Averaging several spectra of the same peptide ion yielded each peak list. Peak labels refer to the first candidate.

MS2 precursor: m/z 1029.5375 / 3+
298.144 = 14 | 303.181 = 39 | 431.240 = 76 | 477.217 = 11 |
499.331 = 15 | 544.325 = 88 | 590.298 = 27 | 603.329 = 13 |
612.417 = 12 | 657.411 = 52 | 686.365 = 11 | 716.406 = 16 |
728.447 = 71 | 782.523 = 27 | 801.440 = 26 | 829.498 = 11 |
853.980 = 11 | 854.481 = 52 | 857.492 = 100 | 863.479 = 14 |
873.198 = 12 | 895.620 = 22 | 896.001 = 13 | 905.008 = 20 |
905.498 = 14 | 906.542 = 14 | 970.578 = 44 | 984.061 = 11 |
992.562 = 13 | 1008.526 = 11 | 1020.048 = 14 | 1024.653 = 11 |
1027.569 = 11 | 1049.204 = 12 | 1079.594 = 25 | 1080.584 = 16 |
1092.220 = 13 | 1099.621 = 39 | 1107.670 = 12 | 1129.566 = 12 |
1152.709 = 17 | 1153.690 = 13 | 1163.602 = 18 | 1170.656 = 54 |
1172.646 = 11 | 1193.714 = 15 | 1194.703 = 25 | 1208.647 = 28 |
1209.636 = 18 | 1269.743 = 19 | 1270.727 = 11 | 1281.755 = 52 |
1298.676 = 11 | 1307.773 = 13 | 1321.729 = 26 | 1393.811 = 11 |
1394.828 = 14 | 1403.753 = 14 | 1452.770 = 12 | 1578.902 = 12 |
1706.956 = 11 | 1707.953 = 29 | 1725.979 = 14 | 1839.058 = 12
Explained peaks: y3 = 303.181, y6 = 603.329, y7 = 716.406, y8 = 829.498, y9 = 992.562, y10 = 1079.594, y11 = 1208.647, y12 = 1321.729, y13 = 1452.770, b20^2 = 1129.566, y10 isotope = 1080.584, y11 isotope = 1209.636
Leading candidate: LANYGIELRGIAFDTMLESYILNSVAGR (fairly confident)
Elemental formula: C138H220N36O42S; Bond coverage: 9 of 27; Residues the ladder does not order: L1-T15, N23-V25, A26-R28

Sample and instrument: The sample material stems from Escherichia coli. The experiment used HCD for fragmentation.